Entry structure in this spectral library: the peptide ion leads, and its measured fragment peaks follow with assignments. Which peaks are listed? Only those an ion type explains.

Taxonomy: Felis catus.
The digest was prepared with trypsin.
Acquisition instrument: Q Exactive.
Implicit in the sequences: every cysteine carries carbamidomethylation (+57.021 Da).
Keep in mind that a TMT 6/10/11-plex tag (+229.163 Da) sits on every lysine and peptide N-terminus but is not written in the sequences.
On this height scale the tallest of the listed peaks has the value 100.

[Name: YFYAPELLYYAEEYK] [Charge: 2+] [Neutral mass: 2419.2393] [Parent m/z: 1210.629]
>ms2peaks
120.081(20) "F immonium"
136.076(12) "Y immonium"
227.103(11) "PE internal"
230.170(100) "intact tag"
340.186(18) "PEL internal"
365.238(11) "a1"
376.277(35) "y1"
393.235(38) "b1"
512.305(10) "a2"
539.340(8) "y2"
540.302(36) "b2"
668.381(7) "y3"
675.369(10) "a3"
703.368(45) "b3"
774.399(43) "b4"
1000.496(9) "b6"
1031.522(8) "y6"
1389.715(7) "b9"
END
Conf.: near certain, 99%

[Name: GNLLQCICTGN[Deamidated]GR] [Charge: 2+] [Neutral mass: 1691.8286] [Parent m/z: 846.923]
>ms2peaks
112.087(4) "R-NH3 immonium"
133.043(5) "C(cam) immonium"
158.093(6) "y1-NH3"
175.119(12) "y1"
215.114(6) "y2-NH3"
230.170(24) "intact tag"
232.141(100) "y2"
259.196(3) "a1"
287.192(6) "b1"
329.157(6) "y3-H2O"
330.141(4) "y3-NH3"
347.168(5) "y3"
373.240(4) "a2"
387.165(3) "y4-NH3"
401.235(14) "b2"
404.190(3) "y4"
486.323(10) "a3"
514.319(16) "b3"
599.411(3) "a4"
627.403(15) "b4"
648.240(2) "y6-NH3"
665.262(3) "y6"
727.471(2) "a5"
755.463(12) "b5"
837.923(3) "prec-H2O++"
838.413(6) "prec-NH3++"
887.502(4) "a6"
915.493(8) "b6"
938.383(3) "y8"
1028.579(5) "b7"
1049.405(2) "y9-NH3"
1179.527(4) "y10"
1188.606(3) "b8"
1292.600(2) "y11"
1461.703(12) "b11"
END
Conf.: near certain, 99%